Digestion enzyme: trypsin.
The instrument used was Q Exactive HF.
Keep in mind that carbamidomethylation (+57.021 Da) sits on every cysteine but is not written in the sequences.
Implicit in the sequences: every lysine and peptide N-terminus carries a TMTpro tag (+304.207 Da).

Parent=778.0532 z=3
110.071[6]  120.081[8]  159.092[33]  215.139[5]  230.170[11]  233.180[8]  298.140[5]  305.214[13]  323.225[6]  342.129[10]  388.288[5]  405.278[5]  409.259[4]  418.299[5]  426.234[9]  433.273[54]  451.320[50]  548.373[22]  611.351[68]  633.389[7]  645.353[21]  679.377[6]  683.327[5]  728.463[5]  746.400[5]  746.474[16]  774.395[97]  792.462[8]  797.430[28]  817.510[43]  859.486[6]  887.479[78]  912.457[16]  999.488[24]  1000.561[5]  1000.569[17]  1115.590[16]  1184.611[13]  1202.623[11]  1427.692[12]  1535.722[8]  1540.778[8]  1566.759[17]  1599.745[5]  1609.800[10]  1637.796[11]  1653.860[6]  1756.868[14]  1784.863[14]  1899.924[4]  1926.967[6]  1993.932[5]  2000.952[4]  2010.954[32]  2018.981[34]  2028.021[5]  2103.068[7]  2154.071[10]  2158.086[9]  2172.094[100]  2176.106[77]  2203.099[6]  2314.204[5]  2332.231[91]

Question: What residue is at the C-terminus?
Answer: It is lysine (K).

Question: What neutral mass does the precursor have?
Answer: 2331.138 Da, from (m/z − 1.00728) × 3.

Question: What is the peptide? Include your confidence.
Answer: QPDELLDSMSDWCK
Confidence in the match: 99%

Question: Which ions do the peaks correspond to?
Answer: y1 at 451.320 | y2 at 611.351 | y3 at 797.430 | y4 at 912.457 | y5 at 999.488 | b1 at 433.273 | b3 at 645.353 | b4 at 774.395 | b5 at 887.479 | b6 at 1000.561 | b7 at 1115.590 | b8 at 1202.623 | b11 at 1535.722 | b8-H2O at 1184.611 | a1 at 405.278 | a4 at 746.400 | a5 at 859.486 | int. PDE at 342.129 | int. PDELLD at 683.327 | W immonium at 159.092 | whole tag at 305.214

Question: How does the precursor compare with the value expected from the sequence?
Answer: The mass error is +0.2 ppm, as the calculated m/z is 778.0530.